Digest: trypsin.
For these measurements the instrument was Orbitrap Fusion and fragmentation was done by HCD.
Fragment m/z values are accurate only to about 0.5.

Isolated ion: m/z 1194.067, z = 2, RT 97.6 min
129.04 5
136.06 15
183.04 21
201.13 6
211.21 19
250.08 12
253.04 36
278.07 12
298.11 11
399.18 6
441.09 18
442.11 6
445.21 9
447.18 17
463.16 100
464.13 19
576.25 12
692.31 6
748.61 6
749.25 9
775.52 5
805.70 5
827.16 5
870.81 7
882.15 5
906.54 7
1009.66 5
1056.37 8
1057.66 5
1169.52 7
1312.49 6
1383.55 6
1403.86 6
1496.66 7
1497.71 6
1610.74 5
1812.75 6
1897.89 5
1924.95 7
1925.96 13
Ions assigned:
y2+ +SM(ox)	253.04
y4+ +PI	463.16
y5+ +L	576.25
b2+ +NY	278.07
b3+ +Y	441.09
b11+	1312.49
b12+ +A	1383.55
b12++	692.31
b13+ +I	1496.66
b13++	749.25
b15++ +IM	870.81
b16++ +A	906.54
b17+ +L	1924.95
y4-H2O+	445.21
y10-H2O+	1057.66
a2+	250.08
a10+	1169.52
immonium Y	136.06
b3+ isotope	442.11
y4+ isotope	464.13
b13+ isotope	1497.71
Possible sequences:
1. NYYPTTDGREDAIIMALPISM(ox) (99%)
Mods: oxidation on M21; Calculated monoisotopic mass: 2386.1185 Da; Backbone bonds with an ion: 9 of 20; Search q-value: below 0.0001; Order not shown by the fragments: N1-Y2, P4-D11, I14-M15, P18-I19, S20-M21